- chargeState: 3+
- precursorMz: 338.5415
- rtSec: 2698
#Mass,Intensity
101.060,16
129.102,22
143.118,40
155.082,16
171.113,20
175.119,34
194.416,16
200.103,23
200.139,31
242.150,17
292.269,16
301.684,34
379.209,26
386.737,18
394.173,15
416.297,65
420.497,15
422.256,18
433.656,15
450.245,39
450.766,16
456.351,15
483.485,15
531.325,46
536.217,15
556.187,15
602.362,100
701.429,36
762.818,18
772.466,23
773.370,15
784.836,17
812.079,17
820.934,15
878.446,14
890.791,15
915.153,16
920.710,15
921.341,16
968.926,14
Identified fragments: 175.119 y_1 +R; 416.297 y_3 +KL; 531.325 y_4 +D; 602.362 y_5 +A; 301.684 y_5²⁺; 701.429 y_6 +V; 772.466 y_7 +A; 386.737 y_7²⁺; 422.256 y_8²⁺ +A; 450.766 y_9²⁺ +G; 171.113 b_2 +LG; 242.150 b_3 +A; 200.139 y_3-NH3²⁺; 143.118 a_2; 200.103 GAA internal
Candidates:
1. LGAAVADKLR 99%
Elemental formula: C44H80N14O13 | Error: -0.3 ppm | Share of listed intensity explained: 55% | Source protein: Chloroplast triosephosphate isomerase (TIM, Q5S7Y5) | Taxon: Chlamydomonas reinhardtii | Neutral mass: 1012.603 Da | Order not shown by the fragments: K8-L9

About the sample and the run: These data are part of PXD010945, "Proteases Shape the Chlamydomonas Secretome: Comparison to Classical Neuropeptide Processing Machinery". Origin (species): Chlamydomonas reinhardtii. Recorded for this sample: material: soluble secretome of mating gametes; extract: SDS-PAGE gel slice, tryptic digest. Protease for the digest: trypsin. Recorded on Orbitrap Fusion.